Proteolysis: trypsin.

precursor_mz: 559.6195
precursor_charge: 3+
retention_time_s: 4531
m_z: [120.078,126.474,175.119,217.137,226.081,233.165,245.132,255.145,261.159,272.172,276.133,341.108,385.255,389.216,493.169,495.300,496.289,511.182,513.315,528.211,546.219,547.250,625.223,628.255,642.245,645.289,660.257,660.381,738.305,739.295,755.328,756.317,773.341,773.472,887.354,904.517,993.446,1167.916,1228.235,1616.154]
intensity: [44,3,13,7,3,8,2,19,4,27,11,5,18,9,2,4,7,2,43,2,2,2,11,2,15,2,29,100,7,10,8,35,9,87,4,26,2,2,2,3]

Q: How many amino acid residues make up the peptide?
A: 14 residues long.

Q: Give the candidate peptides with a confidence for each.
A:
* QNDSTNLMLFQIPR: 0.99

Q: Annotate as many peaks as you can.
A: imm. F 120.08; y1 175.12; internal LM-CO 217.14; b2-NH3 226.08; internal LF-CO 233.17; internal LM 245.13; y2-NH3 255.15; internal LF 261.16; y2 272.17; internal FQ 276.13; b3-NH3 341.11; y3 385.26; internal LFQ 389.22; y4-H2O 495.30; y4-NH3 496.29; y4 513.32; b5-H2O 528.21; b5 546.22; b6-H2O 642.25; b6 660.26; y5 660.38; b7-H2O 755.33; b7-NH3 756.32; b7 773.34; y6 773.47; b8-NH3 887.35; y7 904.52

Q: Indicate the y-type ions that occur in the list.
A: y1, y2, y3, y4, y5, y6 and y7.